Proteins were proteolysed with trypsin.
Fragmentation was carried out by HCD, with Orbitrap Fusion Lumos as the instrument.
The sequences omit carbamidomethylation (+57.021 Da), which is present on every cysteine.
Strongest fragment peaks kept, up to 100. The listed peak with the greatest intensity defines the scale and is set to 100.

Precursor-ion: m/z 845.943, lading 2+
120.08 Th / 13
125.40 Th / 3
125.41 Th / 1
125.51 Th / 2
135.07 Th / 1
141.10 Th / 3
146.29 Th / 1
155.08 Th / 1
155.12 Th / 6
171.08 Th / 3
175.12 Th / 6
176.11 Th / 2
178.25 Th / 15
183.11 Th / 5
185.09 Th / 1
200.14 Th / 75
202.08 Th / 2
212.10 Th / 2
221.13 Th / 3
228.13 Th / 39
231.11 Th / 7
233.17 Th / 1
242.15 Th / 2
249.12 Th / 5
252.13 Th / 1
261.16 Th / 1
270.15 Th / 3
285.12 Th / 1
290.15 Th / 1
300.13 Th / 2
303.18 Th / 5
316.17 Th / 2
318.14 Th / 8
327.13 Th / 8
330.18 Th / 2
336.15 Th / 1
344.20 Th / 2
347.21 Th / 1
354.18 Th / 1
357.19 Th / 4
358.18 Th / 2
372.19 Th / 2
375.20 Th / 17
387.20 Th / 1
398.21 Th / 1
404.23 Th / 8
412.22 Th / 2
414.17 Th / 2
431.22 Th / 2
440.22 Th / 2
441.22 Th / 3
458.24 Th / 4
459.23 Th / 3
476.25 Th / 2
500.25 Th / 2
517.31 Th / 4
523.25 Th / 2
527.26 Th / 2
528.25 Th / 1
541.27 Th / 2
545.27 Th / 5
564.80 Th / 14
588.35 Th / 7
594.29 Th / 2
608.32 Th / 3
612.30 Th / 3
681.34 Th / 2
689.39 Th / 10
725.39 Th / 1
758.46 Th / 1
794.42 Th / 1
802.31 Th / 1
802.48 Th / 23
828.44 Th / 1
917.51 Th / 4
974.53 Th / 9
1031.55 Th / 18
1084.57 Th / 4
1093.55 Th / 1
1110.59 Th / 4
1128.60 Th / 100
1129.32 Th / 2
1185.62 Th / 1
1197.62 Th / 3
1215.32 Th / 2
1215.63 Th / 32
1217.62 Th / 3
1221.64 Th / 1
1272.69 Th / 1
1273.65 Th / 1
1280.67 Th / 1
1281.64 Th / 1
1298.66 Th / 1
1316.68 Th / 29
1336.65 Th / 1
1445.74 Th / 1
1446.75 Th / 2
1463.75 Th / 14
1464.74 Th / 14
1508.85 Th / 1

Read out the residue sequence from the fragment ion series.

The 2+ precursor at m/z 845.943 corresponds to a neutral mass of 1689.871 Da.

In the y series, reading runs from the C-terminus and begins at water plus a proton (19.018):
y1 175.12: +156.10 = R
y? 303.18: +128.06 = a gap, perhaps Q, or A + G
y? 404.23: +101.05 = T
y? 517.31: +113.08 = L/I
y? 588.35: +71.04 = A
y? 689.39: +101.04 = T
y? 802.48: +113.09 = L/I
y? 917.51: +115.03 = D
y? 974.53: +57.02 = G
y? 1031.55: +57.02 = G
y? 1128.60: +97.05 = P
y? 1215.63: +87.03 = S
y? 1316.68: +101.05 = T
y? 1463.75: +147.07 = F
Last y -> MH+ (whole peptide): 227.13 = a gap, perhaps A + R, or L/I + N, or Q + V

b ions, from the N-terminus, starting at a proton (1.007):
b2 228.13: +227.12 = a gap, perhaps A + R, or L/I + N, or Q + V
b3 375.20: +147.07 = F
b4 476.25: +101.05 = T

Together the steps give (227.12 Da)FTSPGGDLTALT(128.06 Da)R, with each open stretch written as its mass. L stands for leucine or isoleucine, which have the same mass.

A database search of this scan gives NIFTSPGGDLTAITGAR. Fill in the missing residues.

The gap of 227.12 is NI, calculated 227.127.
The gap of 128.06 is GA, calculated 128.059.
Peptide mass: 1689.869 Da (calculated).

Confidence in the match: confident, 99%
Annotated peaks: 120.08 [imm F]; 155.08 [int. PG]; 175.12 [y1]; 185.09 [int. SP]; 200.14 [a2]; 212.10 [int. PGG]; 221.13 [int. FT-CO]; 228.13 [b2]; 231.11 [int. FT-H2O]; 233.17 [int. IF-CO]; 249.12 [int. FT]; 261.16 [int. IF]; 303.18 [y3]; 318.14 [int. FTS-H2O]; 327.13 [int. PGGD]; 336.15 [int. FTS]; 347.21 [a3]; 357.19 [b3-H2O]; 358.18 [b3-NH3]; 375.20 [b3]; 387.20 [y4-NH3]; 404.23 [y4]; 440.22 [int. PGGDL]; 458.24 [b4-H2O]; 476.25 [b4]; 517.31 [y5]; 545.27 [b5-H2O]; 564.80 [y12++]; 588.35 [y6]; 608.32 [y13++]; 689.39 [y7]; 802.48 [y8]; 917.51 [y9]; 974.53 [y10]; 1031.55 [y11]; 1110.59 [y12-H2O]; 1128.60 [y12]; 1197.62 [y13-H2O]; 1215.63 [y13]; 1298.66 [y14-H2O]; 1316.68 [y14]; 1463.75 [y15]; 1464.74 [y15 isotope]